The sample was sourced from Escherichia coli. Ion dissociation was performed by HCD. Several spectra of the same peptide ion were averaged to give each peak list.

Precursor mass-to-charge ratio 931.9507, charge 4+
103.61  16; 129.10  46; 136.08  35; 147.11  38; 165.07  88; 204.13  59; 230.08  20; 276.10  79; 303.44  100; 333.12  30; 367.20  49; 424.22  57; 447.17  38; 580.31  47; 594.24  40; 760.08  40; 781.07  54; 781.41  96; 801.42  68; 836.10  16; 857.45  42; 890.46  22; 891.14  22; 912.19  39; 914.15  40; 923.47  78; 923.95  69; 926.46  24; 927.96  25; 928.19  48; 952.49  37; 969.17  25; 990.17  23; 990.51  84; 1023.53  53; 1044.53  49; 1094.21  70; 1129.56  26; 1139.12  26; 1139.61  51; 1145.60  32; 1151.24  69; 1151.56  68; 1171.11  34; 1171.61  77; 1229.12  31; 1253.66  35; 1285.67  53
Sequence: M(ox)QGNFYNDAVIDPYM(ox)LERAEIM(ox)RGPVSVLYGK (good, 90%)
Mods: oxidation on M1, oxidation on M15 and oxidation on M22 | Molecular formula: C164H254N42O51S3 | Intensity explained: 36% | Cleavages seen: 9 of 31 | Order not shown by the fragments: M1-Q2, N7-D12, P13-L29
Peak identities:
781.41	y20^3 isotope
276.10	b2
1171.61	y20^2 isotope
204.13	y2
781.07	y20^3
1139.61	y20-64^2 isotope
1044.53	y27^3
367.20	y3
129.10	y1-18
594.24	b5
447.17	b4
147.11	y1
136.08	Imm-Y
1171.11	y20^2
333.12	b3
1139.12	y20-64^2
990.17	y26^3